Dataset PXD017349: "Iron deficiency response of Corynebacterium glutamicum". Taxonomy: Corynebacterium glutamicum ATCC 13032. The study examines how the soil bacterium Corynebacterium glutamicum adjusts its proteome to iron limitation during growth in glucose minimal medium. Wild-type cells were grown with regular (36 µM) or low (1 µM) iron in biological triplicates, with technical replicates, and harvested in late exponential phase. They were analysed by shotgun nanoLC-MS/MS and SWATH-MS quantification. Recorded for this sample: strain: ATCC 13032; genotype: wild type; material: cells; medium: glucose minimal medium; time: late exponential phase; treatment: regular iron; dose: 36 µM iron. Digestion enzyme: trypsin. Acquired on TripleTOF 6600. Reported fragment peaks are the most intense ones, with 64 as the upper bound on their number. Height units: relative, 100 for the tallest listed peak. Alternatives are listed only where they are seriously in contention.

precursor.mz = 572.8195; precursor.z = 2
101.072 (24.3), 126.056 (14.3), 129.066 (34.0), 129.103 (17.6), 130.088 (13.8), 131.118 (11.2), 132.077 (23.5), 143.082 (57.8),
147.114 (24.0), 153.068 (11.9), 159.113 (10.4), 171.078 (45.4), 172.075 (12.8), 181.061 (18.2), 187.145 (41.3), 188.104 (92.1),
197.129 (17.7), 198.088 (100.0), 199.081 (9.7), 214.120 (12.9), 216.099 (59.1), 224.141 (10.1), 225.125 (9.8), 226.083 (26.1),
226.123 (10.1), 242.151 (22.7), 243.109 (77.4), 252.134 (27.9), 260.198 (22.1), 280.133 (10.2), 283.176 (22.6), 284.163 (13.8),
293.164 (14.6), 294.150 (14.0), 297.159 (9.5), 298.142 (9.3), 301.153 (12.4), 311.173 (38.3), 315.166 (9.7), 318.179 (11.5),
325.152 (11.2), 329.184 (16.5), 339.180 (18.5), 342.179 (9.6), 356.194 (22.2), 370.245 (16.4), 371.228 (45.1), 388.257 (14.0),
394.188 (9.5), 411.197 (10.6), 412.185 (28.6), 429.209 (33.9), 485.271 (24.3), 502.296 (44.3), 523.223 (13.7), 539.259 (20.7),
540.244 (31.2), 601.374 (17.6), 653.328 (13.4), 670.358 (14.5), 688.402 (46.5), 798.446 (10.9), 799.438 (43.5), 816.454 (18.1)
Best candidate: NTIQSVNQLK (99%)
PTMs: none
Precursor error: -0.3 ppm
Explained intensity: 58%
Cleavages seen: 8 of 9
From protein: Hypothetical membrane protein (Cgl0298, Q8NTK9)
Location: 139-148
Order taken from the database: N1-T2
Peaks accounted for: {"b2-H2O": 198.088, "a2": 188.104, "internal NQ": 243.109, "b2": 216.099, "y6": 688.402, "y3-NH3": 371.228, "y4": 502.296, "y7-NH3": 799.438, "b3-H2O": 311.173, "internal QSVN": 429.209, "Q immonium": 101.072, "y4-NH3": 485.271, "y1": 147.114, "internal IQ": 242.151, "internal NQL": 356.194, "y2": 260.198, "y7": 816.454, "y1-H2O": 129.103, "y5": 601.374, "b3": 329.184, "y3-H2O": 370.245, "y3": 388.257, "y1-NH3": 130.088, "internal VN": 214.120, "internal SVN": 301.153, "y7-H2O": 798.446, "internal QSV": 315.166, "internal VNQ": 342.179, "internal QSV-H2O": 297.159}